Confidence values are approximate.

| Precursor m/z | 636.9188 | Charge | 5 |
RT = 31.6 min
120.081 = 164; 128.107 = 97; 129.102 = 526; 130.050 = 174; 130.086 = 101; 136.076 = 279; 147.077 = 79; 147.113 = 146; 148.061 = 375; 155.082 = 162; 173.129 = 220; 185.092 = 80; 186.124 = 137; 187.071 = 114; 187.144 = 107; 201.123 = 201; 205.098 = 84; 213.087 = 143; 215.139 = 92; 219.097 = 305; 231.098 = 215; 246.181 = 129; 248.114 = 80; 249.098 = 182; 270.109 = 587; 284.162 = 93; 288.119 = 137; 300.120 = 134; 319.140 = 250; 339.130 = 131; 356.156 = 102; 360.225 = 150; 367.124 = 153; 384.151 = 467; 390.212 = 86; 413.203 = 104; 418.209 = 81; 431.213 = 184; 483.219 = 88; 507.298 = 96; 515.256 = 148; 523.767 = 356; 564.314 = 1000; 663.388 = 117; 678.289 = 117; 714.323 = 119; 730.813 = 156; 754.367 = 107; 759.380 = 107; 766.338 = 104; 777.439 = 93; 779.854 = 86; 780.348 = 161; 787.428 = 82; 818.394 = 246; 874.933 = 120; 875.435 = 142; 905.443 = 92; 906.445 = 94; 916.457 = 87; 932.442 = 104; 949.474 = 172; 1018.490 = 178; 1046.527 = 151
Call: VTTEVKSVEMHHEQLTEGVPGDNVGFNVK (firm)
Mods: none
Formula: C137H218N38O47S
Calculated mass: 3179.5557 Da
Mass error: +0.6 ppm
Cleavages seen: 14 of 28
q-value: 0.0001
Specificity: one end was not made by the enzyme
Stretches of unproven order: V1-T2, T3-E4, V5-E13, T16-G18, G21-N23
Labelled peaks:
120.081 = 164 = imm(F); 128.107 = 97 = ?; 129.102 = 526 = y(1)-H2O; 130.050 = 174 = ?; 130.086 = 101 = y(1)-NH3; 136.076 = 279 = ?; 147.077 = 79 = ?; 147.113 = 146 = y(1); 148.061 = 375 = ?; 155.082 = 162 = int. PG; 173.129 = 220 = a(2); 185.092 = 80 = ?; 186.124 = 137 = ?; 187.071 = 114 = int. EG; 187.144 = 107 = int. LT-CO; 201.123 = 201 = b(2); 205.098 = 84 = int. GF; 213.087 = 143 = int. TE-H2O; 215.139 = 92 = int. LT; 219.097 = 305 = ?; 231.098 = 215 = int. TE; 246.181 = 129 = y(2); 248.114 = 80 = ?; 249.098 = 182 = ?; 270.109 = 587 = int. PGD; 284.162 = 93 = b(3)-H2O; 288.119 = 137 = int. TEG; 300.120 = 134 = ?; 319.140 = 250 = int. GFN; 339.130 = 131 = ?; 356.156 = 102 = ?; 360.225 = 150 = y(3); 367.124 = 153 = ?; 384.151 = 467 = int. PGDN; 390.212 = 86 = ?; 413.203 = 104 = b(4)-H2O; 418.209 = 81 = int. NVGF; 431.213 = 184 = b(4); 483.219 = 88 = int. PGDNV; 507.298 = 96 = y(4); 515.256 = 148 = y(10)-NH3(2+); 523.767 = 356 = y(10)(2+); 564.314 = 1000 = y(5); 663.388 = 117 = y(6); 678.289 = 117 = ?; 714.323 = 119 = ?; 730.813 = 156 = ?; 754.367 = 107 = b(13)(2+); 759.380 = 107 = ?; 766.338 = 104 = ?; 777.439 = 93 = ?; 779.854 = 86 = ?; 780.348 = 161 = ?; 787.428 = 82 = ?; 818.394 = 246 = b(14)(2+); 874.933 = 120 = b(15)(2+); 875.435 = 142 = y(8)-NH3; 905.443 = 92 = ?; 906.445 = 94 = ?; 916.457 = 87 = b(16)-H2O(2+); 932.442 = 104 = y(9)-NH3; 949.474 = 172 = y(9); 1018.490 = 178 = b(18)(2+); 1046.527 = 151 = y(10)

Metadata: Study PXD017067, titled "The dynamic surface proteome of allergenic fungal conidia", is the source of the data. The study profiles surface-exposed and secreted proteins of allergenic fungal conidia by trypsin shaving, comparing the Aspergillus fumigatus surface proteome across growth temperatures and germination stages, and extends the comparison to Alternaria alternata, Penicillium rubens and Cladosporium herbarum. Live conidia washed in ammonium bicarbonate, shaved with trypsin for 5 min, filtered and dried; secreted proteins purified by C4 SPE and digested. Nano-RSLC C18 reversed-phase, Q Exactive Plus/HF, positive mode, Top10 DDA with HCD. Recorded for this sample: organism: Alternaria alternata; material: resting conidia. enzyme=trypsin.